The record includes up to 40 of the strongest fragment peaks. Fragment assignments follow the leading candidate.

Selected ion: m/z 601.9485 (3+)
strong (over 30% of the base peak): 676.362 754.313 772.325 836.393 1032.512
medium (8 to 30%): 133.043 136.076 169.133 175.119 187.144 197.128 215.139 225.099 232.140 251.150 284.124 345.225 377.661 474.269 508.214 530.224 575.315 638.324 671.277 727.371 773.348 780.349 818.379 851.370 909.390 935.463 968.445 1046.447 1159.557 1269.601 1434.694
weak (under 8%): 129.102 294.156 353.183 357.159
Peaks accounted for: {"175.119": "y1", "232.140": "y2", "345.225": "y3", "474.269": "y4", "575.315": "y5", "676.362": "y6", "836.393": "y7", "935.463": "y8", "1032.512": "y9", "225.099": "b2", "508.214": "b5", "671.277": "b6", "772.325": "b7", "968.445": "b9", "818.379": "y7-H2O", "754.313": "b7-H2O", "377.661": "b7-H2O++", "851.370": "b8-H2O", "294.156": "a3", "169.133": "internal PV-CO", "197.128": "internal PV", "284.124": "internal PAD", "357.159": "internal PVC[Carbamidomethyl]", "133.043": "immonium C(cam)", "136.076": "immonium Y"}
Best candidate: SHPADYTPVC[Carbamidomethyl]TTELGR
Estimated confidence: 0.99
Modified residues: carbamidomethylation on C10; Elemental formula: C76H118N22O27S; Monoisotopic mass: 1802.8257 Da; Mass error: -1.2 ppm; Bonds covered: 12 of 15; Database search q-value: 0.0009; Source protein: Thioredoxin domain-containing protein (NEMVEDRAFT_v1g234225, A7RMT9); Location: 35-50; Protein's organism: Nematostella vectensis; Measured neutral mass: 1802.824 Da; Order taken from the database: S1-H2, P3-D5

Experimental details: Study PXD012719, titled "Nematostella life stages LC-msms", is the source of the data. Origin (species): Nematostella vectensis. Proteins were subjected to digestion with trypsin. MS used: Q Exactive. Fragment peaks have been charge-reduced to 1+ wherever their charge could be determined.